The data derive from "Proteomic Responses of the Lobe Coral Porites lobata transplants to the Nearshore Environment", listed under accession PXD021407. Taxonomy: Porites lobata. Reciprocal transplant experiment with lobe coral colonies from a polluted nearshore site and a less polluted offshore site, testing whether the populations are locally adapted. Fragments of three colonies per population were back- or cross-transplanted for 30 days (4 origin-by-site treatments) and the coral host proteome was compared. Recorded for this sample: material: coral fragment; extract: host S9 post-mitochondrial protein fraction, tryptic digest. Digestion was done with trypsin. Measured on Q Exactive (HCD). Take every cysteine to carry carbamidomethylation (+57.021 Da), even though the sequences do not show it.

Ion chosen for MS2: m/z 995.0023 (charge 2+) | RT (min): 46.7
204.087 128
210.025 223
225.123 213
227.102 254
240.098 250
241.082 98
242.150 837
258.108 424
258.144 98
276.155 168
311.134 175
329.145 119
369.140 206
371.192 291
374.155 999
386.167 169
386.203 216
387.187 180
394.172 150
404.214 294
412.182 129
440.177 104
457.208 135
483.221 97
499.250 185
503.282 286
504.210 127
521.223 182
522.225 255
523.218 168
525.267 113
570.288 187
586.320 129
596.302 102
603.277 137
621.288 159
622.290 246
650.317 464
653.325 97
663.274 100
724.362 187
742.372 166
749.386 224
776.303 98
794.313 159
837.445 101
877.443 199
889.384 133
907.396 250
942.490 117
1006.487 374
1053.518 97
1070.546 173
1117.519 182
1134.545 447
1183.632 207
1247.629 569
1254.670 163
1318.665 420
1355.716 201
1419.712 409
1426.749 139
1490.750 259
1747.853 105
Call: LQEQATALQEQVM(+15.99)VQEK 0.99
Monoisotopic mass: 1987.9885 Da | Precursor error: +0.8 ppm | Intensity explained: 67% | Organism: Porites lobata | Measured neutral mass: 1987.990 Da | Order taken from the database: L1-Q2, E16-K17
Assigned peaks: 276.155: y2, 404.214: y3, 503.282: y4, 650.317: y5, 749.386: y6, 877.443: y7, 1006.487: y8, 1134.545: y9, 1247.629: y10, 1318.665: y11, 1419.712: y12, 1490.750: y13, 1747.853: y15, 242.150: b2, 371.192: b3, 499.250: b4, 570.288: b5, 742.372: b7, 258.144: y2-H2O, 386.203: y3-H2O, 387.187: y3-NH3, 586.320: y5-CH4SO, 942.490: y8-CH4SO, 1070.546: y9-CH4SO, 1117.519: y9-NH3, 1183.632: y10-CH4SO, 1254.670: y11-CH4SO, 1355.716: y12-CH4SO, 1426.749: y13-CH4SO, 225.123: b2-NH3, 653.325: b6-H2O, 724.362: b7-H2O, 837.445: b8-H2O, 240.098: int QE-H2O, 258.108: int QE, 311.134: int EQA-H2O, 329.145: int EQA, 386.167: int QEQ, 504.210: int EQVM(+15.99)